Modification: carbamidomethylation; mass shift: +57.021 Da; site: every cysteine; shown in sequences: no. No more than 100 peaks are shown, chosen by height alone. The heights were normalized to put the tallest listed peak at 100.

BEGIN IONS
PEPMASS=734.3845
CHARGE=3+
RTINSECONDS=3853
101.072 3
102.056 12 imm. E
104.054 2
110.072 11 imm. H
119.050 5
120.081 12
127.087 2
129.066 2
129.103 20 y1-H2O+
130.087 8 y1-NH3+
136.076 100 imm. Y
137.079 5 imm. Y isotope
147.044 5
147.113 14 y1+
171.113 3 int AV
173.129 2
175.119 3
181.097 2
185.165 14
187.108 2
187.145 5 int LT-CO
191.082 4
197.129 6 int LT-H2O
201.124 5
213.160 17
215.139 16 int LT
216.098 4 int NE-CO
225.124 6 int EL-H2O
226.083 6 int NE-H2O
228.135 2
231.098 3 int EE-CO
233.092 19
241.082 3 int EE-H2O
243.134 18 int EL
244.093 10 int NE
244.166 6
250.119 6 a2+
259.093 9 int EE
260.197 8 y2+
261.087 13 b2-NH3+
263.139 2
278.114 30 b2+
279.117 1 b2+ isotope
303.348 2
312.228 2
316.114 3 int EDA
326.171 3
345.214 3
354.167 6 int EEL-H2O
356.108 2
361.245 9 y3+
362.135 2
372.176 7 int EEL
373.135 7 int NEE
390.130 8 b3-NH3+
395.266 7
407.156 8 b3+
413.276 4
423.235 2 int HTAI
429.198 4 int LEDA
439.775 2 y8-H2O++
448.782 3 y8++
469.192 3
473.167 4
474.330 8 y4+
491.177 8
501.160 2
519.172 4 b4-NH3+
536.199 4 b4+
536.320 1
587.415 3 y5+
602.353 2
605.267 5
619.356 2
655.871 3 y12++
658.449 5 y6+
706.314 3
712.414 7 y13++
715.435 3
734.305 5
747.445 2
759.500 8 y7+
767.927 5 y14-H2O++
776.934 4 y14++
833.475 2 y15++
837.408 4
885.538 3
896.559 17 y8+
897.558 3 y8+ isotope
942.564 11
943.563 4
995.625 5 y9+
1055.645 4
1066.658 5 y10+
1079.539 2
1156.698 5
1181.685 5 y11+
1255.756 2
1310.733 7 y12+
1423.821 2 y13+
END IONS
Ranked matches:
#1 YNEELELEDAVHTAILTLK (99%)
Modifications: none; Molecular formula: C98H157N23O34; Intensity explained: 70%; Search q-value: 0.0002; Observed mass: 2200.132 Da; Order not shown by the fragments: Y1-N2

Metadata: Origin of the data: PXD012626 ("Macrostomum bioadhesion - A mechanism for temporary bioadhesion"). Taxon: Macrostomum lignano. Sample conditions: strain: DV1; material: tail tissue; extract: deglycosylated. Peptides were generated by digestion with trypsin. Fragmentation was carried out by HCD, with Q Exactive as the instrument.